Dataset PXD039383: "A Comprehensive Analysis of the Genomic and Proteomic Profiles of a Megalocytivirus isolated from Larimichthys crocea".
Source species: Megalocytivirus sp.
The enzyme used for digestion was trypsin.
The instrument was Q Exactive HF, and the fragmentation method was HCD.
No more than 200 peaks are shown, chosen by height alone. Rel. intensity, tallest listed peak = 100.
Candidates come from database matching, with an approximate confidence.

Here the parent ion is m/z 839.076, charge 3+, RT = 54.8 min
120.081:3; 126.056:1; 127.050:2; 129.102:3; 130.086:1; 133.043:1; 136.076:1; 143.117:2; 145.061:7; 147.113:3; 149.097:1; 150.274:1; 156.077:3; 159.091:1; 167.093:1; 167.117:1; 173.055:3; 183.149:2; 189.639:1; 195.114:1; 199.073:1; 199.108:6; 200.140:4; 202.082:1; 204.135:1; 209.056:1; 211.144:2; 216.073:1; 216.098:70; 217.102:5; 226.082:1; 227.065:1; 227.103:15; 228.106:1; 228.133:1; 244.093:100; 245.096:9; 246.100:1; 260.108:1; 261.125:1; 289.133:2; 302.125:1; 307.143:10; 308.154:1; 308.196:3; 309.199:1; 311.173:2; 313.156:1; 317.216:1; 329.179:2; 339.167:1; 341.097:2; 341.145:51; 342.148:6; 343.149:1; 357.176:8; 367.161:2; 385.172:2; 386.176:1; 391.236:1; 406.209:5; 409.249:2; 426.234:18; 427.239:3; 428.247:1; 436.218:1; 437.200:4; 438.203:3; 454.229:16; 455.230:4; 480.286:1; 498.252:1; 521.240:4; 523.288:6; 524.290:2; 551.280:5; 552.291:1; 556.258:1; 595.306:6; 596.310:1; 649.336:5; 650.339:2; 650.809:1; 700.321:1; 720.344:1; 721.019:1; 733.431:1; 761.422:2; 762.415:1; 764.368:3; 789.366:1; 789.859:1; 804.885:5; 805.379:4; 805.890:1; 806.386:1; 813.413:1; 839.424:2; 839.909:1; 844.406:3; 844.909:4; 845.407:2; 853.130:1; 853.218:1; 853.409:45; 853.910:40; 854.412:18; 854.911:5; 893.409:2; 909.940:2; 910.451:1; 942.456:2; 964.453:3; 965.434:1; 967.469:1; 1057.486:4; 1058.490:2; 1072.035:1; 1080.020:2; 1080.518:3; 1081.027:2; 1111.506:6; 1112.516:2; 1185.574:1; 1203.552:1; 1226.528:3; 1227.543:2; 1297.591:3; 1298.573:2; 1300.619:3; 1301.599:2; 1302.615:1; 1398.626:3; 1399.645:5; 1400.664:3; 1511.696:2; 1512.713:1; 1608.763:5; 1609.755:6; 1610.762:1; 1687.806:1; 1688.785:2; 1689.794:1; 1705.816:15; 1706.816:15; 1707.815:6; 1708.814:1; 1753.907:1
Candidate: [Carbamidomethyl]-DAIPENLPPLTADFAEDKDVC[Carbamidomethyl]K
Conf.: tentative, 60%
Not ruled out: D[Carbamidomethyl]AIPENLPPLTADFAEDKDVC[Carbamidomethyl]K (doubtful, 30%)
Protein match: Albumin (ALB, P02769)
Ions assigned (best match): imm. F at 120.081; y1-H2O at 129.102; y1-NH3 at 130.086; imm. C(cam) at 133.043; a1 at 145.061; y1 at 147.113; internal-PP-CO at 167.117; b1 at 173.055; internal-IP-CO at 183.149; internal-PP at 195.114; internal-PE-CO at 199.108; internal-NL-CO at 200.140; internal-IP at 211.144; a2 at 216.098; a2 13C at 217.102; b2-H2O at 226.082; internal-PE at 227.103; internal-PE 13C at 228.106; internal-NL at 228.133; b2 at 244.093; b2 13C at 245.096; b2 13C2 at 246.100; internal-VC[Carbamidomethyl] at 260.108; y4²⁺ at 261.125; y2-H2O at 289.133; y2 at 307.143; internal-LPP at 308.196; internal-LPP 13C at 309.199; a3 at 329.179; b3-H2O at 339.167; internal-PEN at 341.145; internal-PEN 13C at 342.148; internal-PEN 13C2 at 343.149; b3 at 357.176; y3 at 406.209; a4 at 426.234; a4 13C at 427.239; a4 13C2 at 428.247; b4-H2O at 436.218; b4 at 454.229; b4 13C at 455.230; internal-PLTAD at 498.252; y4 at 521.240; internal-PENLP at 551.280; y9²⁺ at 556.258; internal-PPLTAD at 595.306; internal-PPLTAD 13C at 596.310; y5 at 649.336; y5 13C at 650.339; y19³⁺ at 720.344; y6 at 764.368; y14²⁺ at 804.885; y14²⁺ 13C at 805.379; y15-H2O²⁺ at 844.406; y15-H2O²⁺ 13C at 844.909; y15-H2O²⁺ 13C2 at 845.407; y15²⁺ at 853.409; y15²⁺ 13C at 853.910; y15²⁺ 13C2 at 854.412; y15²⁺ 13C3 at 854.911; y7 at 893.409; y16²⁺ at 909.940; y8 at 964.453; y19²⁺ at 1080.020; y19²⁺ 13C at 1080.518; y19²⁺ 13C2 at 1081.027; y9 at 1111.506; y9 13C at 1112.516; y10 at 1226.528; y11 at 1297.591; y12 at 1398.626; y13 at 1511.696; y14 at 1608.763; y14 13C at 1609.755; y14 13C2 at 1610.762; y15-H2O at 1687.806; y15-NH3 at 1688.785; y15-NH3 13C at 1689.794; y15 at 1705.816; y15 13C at 1706.816; y15 13C2 at 1707.815; y15 13C3 at 1708.814